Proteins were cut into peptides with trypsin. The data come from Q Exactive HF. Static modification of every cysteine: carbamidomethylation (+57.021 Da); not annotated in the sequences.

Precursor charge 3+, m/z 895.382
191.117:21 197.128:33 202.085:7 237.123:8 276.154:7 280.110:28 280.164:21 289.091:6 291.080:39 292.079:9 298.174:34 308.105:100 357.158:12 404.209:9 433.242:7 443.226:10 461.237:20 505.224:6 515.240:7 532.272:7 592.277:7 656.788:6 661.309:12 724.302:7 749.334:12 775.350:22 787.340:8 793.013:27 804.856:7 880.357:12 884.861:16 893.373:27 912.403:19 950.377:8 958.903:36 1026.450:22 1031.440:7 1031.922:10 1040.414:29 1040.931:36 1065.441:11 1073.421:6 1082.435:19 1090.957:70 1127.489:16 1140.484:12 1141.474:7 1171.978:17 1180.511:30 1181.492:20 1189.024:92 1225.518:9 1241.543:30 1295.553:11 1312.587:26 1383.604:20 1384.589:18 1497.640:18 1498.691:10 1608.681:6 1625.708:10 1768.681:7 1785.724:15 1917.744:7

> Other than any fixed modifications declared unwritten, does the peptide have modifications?
No, none to report.

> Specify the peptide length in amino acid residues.
Length: 22 residues.

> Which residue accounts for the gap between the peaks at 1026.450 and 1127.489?
Observed 101.039, residue mass 101.048, matched to threonine (T).

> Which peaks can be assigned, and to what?
276.154	y_2
404.209	y_3
532.272	y_4
661.309	y_5
775.350	y_6
912.403	y_7
1026.450	y_8
1127.489	y_9
1241.543	y_10
1312.587	y_11
656.788	y_11++
1383.604	y_12
1497.640	y_13
749.334	y_13++
1625.708	y_14
1785.724	y_15
893.373	y_15++
958.903	y_16++
1040.414	y_17++
1090.957	y_18++
1140.484	y_19++
1189.024	y_20++
308.105	b_2
515.240	y_4-NH3
505.224	y_8-NH3++
1295.553	y_11-NH3
1608.681	y_14-NH3
804.856	y_14-NH3++
1768.681	y_15-NH3
884.861	y_15-NH3++
950.377	y_16-NH3++
1031.440	y_17-H2O++
1031.922	y_17-NH3++
1082.435	y_18-NH3++
1180.511	y_20-NH3++
280.110	a_2
197.128	PV internal
280.164	PVT-H2O internal
289.091	CQ internal
298.174	PVT internal
357.158	CPV internal
461.237	PVTY internal
592.277	PVTYM internal

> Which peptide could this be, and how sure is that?
FCPVTYMCQNAANTNHNEQQEK
Confidence: 99%
Runners-up: none